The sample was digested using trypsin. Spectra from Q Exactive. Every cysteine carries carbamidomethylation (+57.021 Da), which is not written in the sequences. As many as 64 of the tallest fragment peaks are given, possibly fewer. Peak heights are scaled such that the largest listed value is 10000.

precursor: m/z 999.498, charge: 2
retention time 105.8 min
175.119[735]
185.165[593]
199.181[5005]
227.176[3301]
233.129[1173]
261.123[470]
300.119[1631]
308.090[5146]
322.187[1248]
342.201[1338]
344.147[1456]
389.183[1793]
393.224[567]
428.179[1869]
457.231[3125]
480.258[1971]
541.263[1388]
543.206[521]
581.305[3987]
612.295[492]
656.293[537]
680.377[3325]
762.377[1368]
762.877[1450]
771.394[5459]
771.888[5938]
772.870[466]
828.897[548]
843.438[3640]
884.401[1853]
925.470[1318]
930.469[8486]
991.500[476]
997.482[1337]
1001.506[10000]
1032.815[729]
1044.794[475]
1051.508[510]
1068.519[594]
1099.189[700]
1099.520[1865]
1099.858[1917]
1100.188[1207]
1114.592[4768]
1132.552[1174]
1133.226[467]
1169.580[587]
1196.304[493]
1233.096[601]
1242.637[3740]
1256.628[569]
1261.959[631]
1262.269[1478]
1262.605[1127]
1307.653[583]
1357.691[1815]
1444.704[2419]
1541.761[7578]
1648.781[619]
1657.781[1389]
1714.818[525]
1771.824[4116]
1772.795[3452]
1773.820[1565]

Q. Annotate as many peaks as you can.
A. 175.12 is y1 | 322.19 is y2 | 393.22 is y3 | 480.26 is y4 | 581.31 is y5 | 680.38 is y6 | 843.44 is y7 | 930.47 is y8 | 1001.51 is y9 | 1114.59 is y10 | 1242.64 is y11 | 1357.69 is y12 | 1444.70 is y13 | 1541.76 is y14 | 771.39 is y14++ | 828.90 is y15++ | 1771.82 is y16 | 227.18 is b2 | 342.20 is b3 | 457.23 is b4 | 884.40 is b8 | 997.48 is b9 | 1068.52 is b10 | 762.38 is y14-H2O++ | 762.88 is y14-NH3++ | 1051.51 is b10-NH3 | 199.18 is a2 | 300.12 is int(DPS) | 344.15 is int(IDD) | 428.18 is int(PSDQ) | 541.26 is int(PSDQL) | 612.30 is int(PSDQLA)

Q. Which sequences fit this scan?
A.
1. IIDDPSDQLASYVTSAFR - near certain, 99%

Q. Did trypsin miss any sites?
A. No, none.

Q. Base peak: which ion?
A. mz=1001.506; ion=y9; description=the last 9 residues (ASYVTSAFR), charge 1+

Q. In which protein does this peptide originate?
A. Putative vitellogenin-2 (A0A4D5RGL4, Ixodes scapularis), residues 602 to 619 (shared; other genes: 2).